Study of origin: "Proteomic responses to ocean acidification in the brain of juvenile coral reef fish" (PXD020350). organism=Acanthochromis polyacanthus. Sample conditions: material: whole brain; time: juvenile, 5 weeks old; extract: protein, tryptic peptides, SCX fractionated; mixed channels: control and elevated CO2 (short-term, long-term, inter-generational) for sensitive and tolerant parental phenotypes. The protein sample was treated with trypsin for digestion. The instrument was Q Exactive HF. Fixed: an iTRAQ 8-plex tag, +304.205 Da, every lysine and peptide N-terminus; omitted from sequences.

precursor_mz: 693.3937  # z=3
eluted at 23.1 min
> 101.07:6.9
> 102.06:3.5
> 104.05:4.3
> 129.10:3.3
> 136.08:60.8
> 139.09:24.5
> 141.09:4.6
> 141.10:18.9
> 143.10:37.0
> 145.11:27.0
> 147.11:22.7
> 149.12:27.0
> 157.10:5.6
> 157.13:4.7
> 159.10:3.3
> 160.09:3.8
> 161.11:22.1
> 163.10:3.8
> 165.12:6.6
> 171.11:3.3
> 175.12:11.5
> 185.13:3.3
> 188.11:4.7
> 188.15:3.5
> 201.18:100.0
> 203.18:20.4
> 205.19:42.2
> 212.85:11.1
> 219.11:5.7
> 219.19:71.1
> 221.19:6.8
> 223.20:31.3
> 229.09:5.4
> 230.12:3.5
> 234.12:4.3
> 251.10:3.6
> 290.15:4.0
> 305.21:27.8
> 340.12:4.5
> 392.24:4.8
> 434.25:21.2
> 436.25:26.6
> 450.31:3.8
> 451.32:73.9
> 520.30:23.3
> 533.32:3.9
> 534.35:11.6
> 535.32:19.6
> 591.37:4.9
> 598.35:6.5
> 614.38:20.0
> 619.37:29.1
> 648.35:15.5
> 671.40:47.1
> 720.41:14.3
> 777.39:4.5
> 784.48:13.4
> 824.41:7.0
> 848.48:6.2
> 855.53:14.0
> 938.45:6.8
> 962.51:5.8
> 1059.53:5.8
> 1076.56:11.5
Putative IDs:
#1 SQVTQNNFALGYK (90%)
Mods: only the fixed ones | Mass error: +8.4 ppm | Explained intensity: 35% | Backbone bonds with an ion: 12 of 12 | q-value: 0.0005 | Measured neutral mass: 2077.159 Da | Order not shown by the fragments: none
Fragment assignments:
101.07  immonium Q
136.08  immonium Y
305.21  whole tag
392.24  b1
451.32  y1
520.30  b2
591.37  a3
614.38  y2
619.37  b3
671.40  y3
720.41  b4
784.48  y4
848.48  b5
855.53  y5
962.51  b6
1059.53  b7-NH3
1076.56  b7